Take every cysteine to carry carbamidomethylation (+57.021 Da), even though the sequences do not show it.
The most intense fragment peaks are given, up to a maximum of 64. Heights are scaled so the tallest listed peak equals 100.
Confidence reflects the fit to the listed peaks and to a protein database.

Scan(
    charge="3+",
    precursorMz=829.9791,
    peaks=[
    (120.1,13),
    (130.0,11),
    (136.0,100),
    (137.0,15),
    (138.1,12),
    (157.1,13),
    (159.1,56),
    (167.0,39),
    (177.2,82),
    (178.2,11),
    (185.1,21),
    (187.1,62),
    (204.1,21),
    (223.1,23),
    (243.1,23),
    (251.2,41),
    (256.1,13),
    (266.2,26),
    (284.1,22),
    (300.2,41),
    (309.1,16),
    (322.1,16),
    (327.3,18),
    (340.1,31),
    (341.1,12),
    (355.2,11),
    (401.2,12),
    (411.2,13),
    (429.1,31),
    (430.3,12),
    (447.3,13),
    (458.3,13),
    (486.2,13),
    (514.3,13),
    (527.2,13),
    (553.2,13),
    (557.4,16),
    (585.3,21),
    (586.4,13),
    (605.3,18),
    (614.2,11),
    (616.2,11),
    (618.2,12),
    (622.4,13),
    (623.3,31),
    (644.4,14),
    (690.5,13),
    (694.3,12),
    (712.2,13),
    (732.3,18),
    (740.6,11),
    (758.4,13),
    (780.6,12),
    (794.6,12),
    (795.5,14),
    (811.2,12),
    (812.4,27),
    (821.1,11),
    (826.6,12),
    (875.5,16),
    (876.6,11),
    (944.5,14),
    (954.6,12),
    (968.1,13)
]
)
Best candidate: unknown

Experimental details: Organism of origin: Homo sapiens. Sample conditions: material: fresh frozen brain tissue; clinical group: normal brain. For these measurements the instrument was Orbitrap Fusion Lumos. The fragment scans are low resolution (about ±0.5 m/z).